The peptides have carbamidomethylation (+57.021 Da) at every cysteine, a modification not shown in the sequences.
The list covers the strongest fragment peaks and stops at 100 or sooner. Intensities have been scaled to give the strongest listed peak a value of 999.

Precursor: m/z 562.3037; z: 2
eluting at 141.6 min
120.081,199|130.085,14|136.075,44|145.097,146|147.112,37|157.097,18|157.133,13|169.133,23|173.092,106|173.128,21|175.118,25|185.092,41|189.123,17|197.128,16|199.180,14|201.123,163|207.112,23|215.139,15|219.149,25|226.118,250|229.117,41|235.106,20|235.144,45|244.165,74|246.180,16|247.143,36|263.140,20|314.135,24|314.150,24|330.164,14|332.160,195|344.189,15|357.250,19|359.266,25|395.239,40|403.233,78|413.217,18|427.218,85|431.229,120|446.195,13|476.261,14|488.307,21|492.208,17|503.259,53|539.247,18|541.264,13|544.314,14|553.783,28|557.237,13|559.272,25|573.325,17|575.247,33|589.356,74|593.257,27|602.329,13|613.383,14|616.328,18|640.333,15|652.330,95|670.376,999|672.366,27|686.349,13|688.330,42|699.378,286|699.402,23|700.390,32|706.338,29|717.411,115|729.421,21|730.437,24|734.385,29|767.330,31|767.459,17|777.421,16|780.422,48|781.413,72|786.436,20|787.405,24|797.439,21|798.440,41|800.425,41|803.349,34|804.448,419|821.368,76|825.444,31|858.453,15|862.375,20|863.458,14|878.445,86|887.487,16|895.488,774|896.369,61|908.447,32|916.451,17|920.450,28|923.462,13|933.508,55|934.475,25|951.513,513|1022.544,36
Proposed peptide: DLPQPSELPK
Assignment confidence: very high
Calculated monoisotopic mass: 1122.5921 Da | Precursor mass error: +0.7 ppm | Bonds covered: 7 of 9 | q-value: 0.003 | Source protein: DNA topoisomerase 1 (topA, A0A0V8RZH2) | Position in protein: 37-46 | Protein's organism: Schaalia odontolytica | Order not shown by the fragments: D1-L2, S6-E7
Annotated peaks: {"y6": 670.376, "y8": 895.488, "a2": 201.123, "PQPSEL internal": 652.330, "PSEL internal": 427.218, "y2": 244.165, "y7-17": 781.413, "y7-18": 780.422, "b2": 229.117, "y7": 798.440, "y1": 147.112, "PSE internal": 314.135, "y3": 357.250, "PQPSE internal": 539.247, "y5": 573.325, "SEL internal": 330.164, "y1-17": 130.085}

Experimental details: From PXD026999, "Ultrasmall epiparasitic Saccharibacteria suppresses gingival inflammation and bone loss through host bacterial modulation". Material from Schaalia odontolytica was analysed. The sample: material: cell wall; medium: brain heart infusion (BHI) broth; time: 24 h growth; extract: mutanolysin-released cell wall proteins. Enzyme: trypsin. Measured on Orbitrap Fusion.